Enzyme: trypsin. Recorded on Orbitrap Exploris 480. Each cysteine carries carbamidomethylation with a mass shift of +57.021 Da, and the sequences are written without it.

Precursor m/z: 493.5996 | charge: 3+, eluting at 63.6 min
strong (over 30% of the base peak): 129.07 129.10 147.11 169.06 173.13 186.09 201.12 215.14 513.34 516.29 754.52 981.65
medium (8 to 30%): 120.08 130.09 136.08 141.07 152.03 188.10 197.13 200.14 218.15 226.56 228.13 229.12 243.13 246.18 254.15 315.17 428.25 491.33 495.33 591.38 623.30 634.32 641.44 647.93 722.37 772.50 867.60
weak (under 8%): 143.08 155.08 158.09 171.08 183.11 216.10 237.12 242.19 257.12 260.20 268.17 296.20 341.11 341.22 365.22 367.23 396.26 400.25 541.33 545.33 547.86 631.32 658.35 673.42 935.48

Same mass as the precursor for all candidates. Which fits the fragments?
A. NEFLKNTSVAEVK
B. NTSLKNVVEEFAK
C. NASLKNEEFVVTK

Best fit: B
Matched fragment ions of the b and y series: 3 for A, 10 for B and 2 for C.

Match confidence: very high, 99%
Fragment annotation:
* 129.10 = y1-H2O
* 147.11 = y1
* 201.12 = y2-NH3
* 130.09 = y1-NH3
* 623.30 = y5
* 200.14 = y2-H2O
* 120.08 = imm F
* 218.15 = y2
* 722.37 = y6
* 188.10 = a2
* 365.22 = y3
* 183.11 = y3++
* 216.10 = b2
* 935.48 = y8
* 658.35 = b6
* 631.32 = b11++
Looks chimeric with: GQISINIIKPGIVK/3 at m/z 493.98, with b2 186.09, y2 246.18, y5 513.34, y6 641.44, y7 754.52, y8 867.60, y9 981.65